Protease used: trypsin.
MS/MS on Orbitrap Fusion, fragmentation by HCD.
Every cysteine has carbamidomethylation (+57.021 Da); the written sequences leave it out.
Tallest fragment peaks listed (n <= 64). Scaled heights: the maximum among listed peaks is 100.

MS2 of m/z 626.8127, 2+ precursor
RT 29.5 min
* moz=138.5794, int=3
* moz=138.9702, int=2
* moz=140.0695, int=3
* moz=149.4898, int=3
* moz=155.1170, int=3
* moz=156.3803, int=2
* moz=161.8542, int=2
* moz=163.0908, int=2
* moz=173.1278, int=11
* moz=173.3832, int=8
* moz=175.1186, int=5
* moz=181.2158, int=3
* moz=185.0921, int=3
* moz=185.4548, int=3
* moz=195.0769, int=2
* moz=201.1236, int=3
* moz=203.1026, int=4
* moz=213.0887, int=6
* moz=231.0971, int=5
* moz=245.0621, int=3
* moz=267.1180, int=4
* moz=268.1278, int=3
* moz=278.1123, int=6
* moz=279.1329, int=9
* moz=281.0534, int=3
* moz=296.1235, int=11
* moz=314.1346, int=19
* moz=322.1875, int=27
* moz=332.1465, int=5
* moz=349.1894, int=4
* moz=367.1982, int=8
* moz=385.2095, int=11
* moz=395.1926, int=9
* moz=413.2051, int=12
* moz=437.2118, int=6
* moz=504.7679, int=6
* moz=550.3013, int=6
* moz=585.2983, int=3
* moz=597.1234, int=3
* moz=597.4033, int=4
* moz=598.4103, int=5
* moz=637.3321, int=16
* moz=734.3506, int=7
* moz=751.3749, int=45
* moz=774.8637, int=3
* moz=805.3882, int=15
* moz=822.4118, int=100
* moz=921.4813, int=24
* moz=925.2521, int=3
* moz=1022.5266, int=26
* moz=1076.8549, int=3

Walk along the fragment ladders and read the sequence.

At charge 2+, a precursor m/z of 626.8127 gives a neutral mass of 1251.611 Da.

y ladder (C-terminus first), start = water + proton (19.018):
y1 175.1186: +156.1008 = R
y2 322.1875: +147.0689 = F
y3 437.2118: +115.0243 = perhaps D
y4 550.3013: +113.0895 = L/I
y5 637.3321: +87.0308 = S
y6 751.3749: +114.0428 = N
y7 822.4118: +71.0369 = A
y8 921.4813: +99.0695 = V
y9 1022.5266: +101.0453 = T
Remaining mass between the last y ion and MH+: 230.09 = maybe E + T, or M + V; order not shown

b ions: N-terminus first, starting mass one proton (1.007):
b2 231.0971: +230.0898 = maybe E + T, or M + V; order not shown
b3 332.1465: +101.0494 = T

Sequence with mass gaps: {230.0898}TVANSL{115.0243}FR. L = Leu or Ile.

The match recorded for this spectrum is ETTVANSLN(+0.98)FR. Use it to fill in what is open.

230.0898 = ET (calculated 230.090)
115.0243 = N(+0.98) (calculated 115.027)
Peptide mass: 1251.610 Da (calculated).

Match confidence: 99%
Identified fragments: 822.4118 (y7), 751.3749 (y6), 322.1875 (y2), 1022.5266 (y9), 921.4813 (y8), 314.1346 (b3-H2O), 637.3321 (y5), 805.3882 (y7-NH3), 413.2051 (b4-H2O), 173.1278 (int(TV-CO)), 734.3506 (y6-NH3), 213.0887 (b2-H2O), 550.3013 (y4), 437.2118 (y3), 332.1465 (b3), 231.0971 (b2), 175.1186 (y1), 203.1026 (a2), 201.1236 (int(TV))